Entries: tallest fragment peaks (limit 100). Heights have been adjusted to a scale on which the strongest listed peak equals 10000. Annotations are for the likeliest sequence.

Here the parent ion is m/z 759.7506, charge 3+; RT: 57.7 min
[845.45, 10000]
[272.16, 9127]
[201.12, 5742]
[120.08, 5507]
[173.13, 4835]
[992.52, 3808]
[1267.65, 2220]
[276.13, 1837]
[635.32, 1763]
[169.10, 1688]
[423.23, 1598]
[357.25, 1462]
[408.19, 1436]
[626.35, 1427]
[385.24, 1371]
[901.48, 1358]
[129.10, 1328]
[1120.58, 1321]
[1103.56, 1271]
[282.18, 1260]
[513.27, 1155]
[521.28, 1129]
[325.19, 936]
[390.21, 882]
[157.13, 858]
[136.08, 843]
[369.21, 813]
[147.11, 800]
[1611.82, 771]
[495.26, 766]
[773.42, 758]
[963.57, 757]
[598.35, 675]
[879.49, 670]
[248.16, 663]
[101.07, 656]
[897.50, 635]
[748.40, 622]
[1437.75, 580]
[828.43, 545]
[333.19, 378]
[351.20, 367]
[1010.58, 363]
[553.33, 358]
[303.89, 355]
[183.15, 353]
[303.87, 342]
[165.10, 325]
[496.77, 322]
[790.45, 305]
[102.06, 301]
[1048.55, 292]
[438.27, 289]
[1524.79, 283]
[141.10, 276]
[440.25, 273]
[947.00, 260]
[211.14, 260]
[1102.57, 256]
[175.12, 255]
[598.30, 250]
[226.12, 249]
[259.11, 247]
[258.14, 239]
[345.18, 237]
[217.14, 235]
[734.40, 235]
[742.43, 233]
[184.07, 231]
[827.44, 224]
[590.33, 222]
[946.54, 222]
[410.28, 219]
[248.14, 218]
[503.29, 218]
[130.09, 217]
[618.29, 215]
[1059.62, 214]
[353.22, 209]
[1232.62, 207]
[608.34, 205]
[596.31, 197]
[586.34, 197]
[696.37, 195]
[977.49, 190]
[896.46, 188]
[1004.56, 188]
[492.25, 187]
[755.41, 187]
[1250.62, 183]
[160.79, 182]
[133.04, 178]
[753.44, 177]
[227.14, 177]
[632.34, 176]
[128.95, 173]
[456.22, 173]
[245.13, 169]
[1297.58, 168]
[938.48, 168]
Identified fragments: 147.11: y1; 248.16: y2; 408.19: y3; 521.28: y4; 635.32: y5; 748.40: y6; 845.45: y7; 423.23: y7²⁺; 992.52: y8; 496.77: y8²⁺; 1120.58: y9; 1267.65: y10; 1437.75: y12; 1524.79: y13; 1611.82: y14; 947.00: y17²⁺; 201.12: b2; 272.16: b3; 385.24: b4; 553.33: b6; 753.44: b8; 897.50: b10; 1010.58: b11; 129.10: y1-H2O; 130.09: y1-NH3; 618.29: y5-NH3; 827.44: y7-H2O; 828.43: y7-NH3; 1102.57: y9-H2O; 1103.56: y9-NH3; 1250.62: y10-NH3; 938.48: y17-NH3²⁺; 879.49: b10-H2O; 173.13: a2; 357.25: a4; 141.10: int(PA-CO); 169.10: int(PA); 183.15: int(IP-CO); 211.14: int(IP); 245.13: int(FP); 248.14: int(FQ-CO); 258.14: int(SGI); 276.13: int(FQ); 282.18: int(AIP); 325.19: int(PLN); 345.18: int(LSSG); 353.22: int(AIPA); 369.21: int(PALS); 438.27: int(PLNL); 513.27: int(PALSSG); 598.30: int(PLNLC[+57.0215]); 101.07: imm(Q); 120.08: imm(F); 133.04: imm(C(cam))
ID: TVAIPALSSGIFQFPLNLC[+57.0215]TK (0.99)
Modified residues: carbamidomethylation on C19 | Precursor mass error: +2.7 ppm | Share of listed intensity explained: 81% | Backbone bonds with an ion: 18 of 20 | Protein match: Protein mono-ADP-ribosyltransferase PARP9 (PARP9, Q8IXQ6) | Position in protein: 233-253 | Order not shown by the fragments: T1-V2, P5-A6

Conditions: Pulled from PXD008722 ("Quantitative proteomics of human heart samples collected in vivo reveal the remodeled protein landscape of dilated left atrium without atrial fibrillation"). The sample was obtained from Homo sapiens. Sample conditions: material: right atrium biopsy; clinical group: mitral valve regurgitation; fraction: 7. Enzyme: trypsin. Data were collected with HCD fragmentation on Q Exactive.